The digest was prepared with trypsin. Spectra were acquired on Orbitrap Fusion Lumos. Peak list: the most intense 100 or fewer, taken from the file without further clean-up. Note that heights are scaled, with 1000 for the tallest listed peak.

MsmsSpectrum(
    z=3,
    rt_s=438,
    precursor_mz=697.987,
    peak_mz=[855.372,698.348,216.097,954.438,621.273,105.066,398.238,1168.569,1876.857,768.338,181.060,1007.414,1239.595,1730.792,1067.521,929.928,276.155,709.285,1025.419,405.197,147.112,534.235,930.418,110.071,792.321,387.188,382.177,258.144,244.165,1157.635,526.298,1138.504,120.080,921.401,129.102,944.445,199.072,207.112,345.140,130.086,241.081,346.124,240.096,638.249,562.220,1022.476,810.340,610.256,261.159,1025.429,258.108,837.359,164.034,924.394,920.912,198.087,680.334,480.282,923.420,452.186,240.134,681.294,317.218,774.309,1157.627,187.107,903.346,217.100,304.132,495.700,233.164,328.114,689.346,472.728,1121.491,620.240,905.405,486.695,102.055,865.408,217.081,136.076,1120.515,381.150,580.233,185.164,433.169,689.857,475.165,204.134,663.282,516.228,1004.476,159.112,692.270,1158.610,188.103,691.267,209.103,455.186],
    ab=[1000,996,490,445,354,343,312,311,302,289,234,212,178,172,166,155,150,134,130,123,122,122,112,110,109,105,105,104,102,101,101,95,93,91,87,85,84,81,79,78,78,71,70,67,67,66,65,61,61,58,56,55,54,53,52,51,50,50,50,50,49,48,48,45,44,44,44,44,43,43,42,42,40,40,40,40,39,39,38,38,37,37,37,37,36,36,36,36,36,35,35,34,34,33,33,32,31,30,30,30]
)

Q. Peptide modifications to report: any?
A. Modifications to report: none.

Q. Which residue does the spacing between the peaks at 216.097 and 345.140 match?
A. The residue mass of glutamate (E) is 129.043, which matches the gap of 129.043.

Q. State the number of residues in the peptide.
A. 18 residues long.

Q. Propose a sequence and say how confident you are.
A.
1. SQEQENHATLVSFSEEEK, 0.99

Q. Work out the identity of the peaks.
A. E immonium (102.055); H immonium (110.071); F immonium (120.080); y_1-H2O (129.102); y_1-NH3 (130.086); y_1 (147.112); int(VS-CO) (159.112); int(VS) (187.107); a_2 (188.103); b_2-H2O (198.087); b_2-NH3 (199.072); int(HA) (209.103); b_2 (216.097); int(SE) (217.081); b_2 13C (217.100); int(QE-H2O) (240.096); int(QE) (258.108); y_2-H2O (258.144); y_2 (276.155); b_3-NH3 (328.114); b_3 (345.140); int(SEE) (346.124); int(ENH) (381.150); y_3-H2O (387.188); y_3 (405.197); int(ENHA) (452.186); b_4-H2O (455.186); int(SEEE) (475.165); y_4-H2O (516.228); y_4 (534.235); y_5 (621.273); y_6 (768.338); y_7-H2O (837.359); y_7 (855.372); y_15-H2O²⁺ (865.408); y_16-H2O²⁺ (929.928); y_16-NH3²⁺ (930.418); y_8 (954.438); b_9-H2O (1007.414); b_9 (1025.429); y_9 (1067.521); b_10-NH3 (1121.491); b_10 (1138.504); y_10 (1168.569); y_11 (1239.595); y_15-NH3 (1730.792); y_16 (1876.857)

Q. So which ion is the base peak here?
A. m/z 855.372 is due to y_7, that is, the last 7 residues (SFSEEEK), charge 1+.

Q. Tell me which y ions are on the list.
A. y1, y2, y3, y4, y5, y6, y7, y8, y9, y10, y11 and y16.

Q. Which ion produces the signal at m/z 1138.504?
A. Ion: b_10. m/z: 1138.504. Corresponds to the first 10 residues (SQEQENHATL), charge 1+.

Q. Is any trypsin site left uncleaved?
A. None present.